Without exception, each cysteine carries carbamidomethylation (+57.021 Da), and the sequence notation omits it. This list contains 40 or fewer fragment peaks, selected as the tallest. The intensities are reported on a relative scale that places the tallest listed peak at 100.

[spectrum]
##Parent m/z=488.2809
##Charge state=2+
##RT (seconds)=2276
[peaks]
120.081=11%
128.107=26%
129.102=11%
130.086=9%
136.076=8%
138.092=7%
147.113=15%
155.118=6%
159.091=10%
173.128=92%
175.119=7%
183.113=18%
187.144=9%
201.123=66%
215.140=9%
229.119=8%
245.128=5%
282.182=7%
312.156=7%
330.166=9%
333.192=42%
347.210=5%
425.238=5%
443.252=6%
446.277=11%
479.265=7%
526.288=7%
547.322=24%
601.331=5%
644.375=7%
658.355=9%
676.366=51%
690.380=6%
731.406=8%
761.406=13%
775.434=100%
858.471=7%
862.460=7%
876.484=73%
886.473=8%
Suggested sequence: VTVETLWK
Confidence in the match: near certain
PTMs: none; Molecular formula: C46H74N10O13; Precursor error: +3.7 ppm; Matched intensity: 80%; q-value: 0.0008; Observed mass: 974.547 Da; Residues whose order the peaks leave open: none
Identified fragments: 129.102 (y1-18), 130.086 (y1-17), 147.113 (y1), 159.091 (imm W), 173.128 (a2), 183.113 (b2-18), 187.144 (internal-TL-28), 201.123 (b2), 215.140 (internal-TL), 229.119 (internal-VE), 282.182 (b3-18), 312.156 (internal-TVE-18), 330.166 (internal-TVE), 333.192 (y2), 443.252 (internal-VETL), 446.277 (y3), 547.322 (y4), 658.355 (y5-18), 676.366 (y5), 775.434 (y6), 858.471 (y7-18), 876.484 (y7)

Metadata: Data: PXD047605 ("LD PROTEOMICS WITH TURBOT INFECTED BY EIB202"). Sample: Scophthalmus maximus. Conditions of this sample: material: liver lipid droplets; time: 48 hours post-injection; treatment: PBS injection (control). The digestion used trypsin. The measurements used Q Exactive HF as the mass spectrometer and HCD for fragmentation.